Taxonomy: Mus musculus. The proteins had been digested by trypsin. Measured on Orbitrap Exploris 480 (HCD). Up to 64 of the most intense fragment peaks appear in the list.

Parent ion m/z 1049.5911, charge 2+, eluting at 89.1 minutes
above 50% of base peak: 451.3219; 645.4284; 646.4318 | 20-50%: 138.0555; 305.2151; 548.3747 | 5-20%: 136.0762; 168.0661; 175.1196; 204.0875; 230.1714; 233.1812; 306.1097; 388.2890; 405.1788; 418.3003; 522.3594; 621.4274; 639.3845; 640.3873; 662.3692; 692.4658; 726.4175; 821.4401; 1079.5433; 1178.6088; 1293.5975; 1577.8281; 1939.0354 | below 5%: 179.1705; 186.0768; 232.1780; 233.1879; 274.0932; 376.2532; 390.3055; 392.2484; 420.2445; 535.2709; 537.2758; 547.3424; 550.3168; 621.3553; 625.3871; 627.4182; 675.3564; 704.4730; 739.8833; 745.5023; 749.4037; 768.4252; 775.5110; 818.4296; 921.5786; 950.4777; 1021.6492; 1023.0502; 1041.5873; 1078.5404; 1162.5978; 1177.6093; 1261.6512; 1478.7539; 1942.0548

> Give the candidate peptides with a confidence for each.
  (tmtpro)-LEDSSNQVTQAVAK(tmtpro) (0.99)

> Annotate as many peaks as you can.
451.3219 = y1+; 305.2151 = cleaved tag; 522.3594 = y2+; 662.3692 = b3+; 418.3003 = b1+; 621.4274 = y3+; 692.4658 = y4+; 1078.5404 = b7+; 921.5786 = y6+; 390.3055 = a1+; 950.4777 = b6+; 547.3424 = b2+; 818.4296 = b5-H2O+; 1177.6093 = b8+; 749.4037 = b4+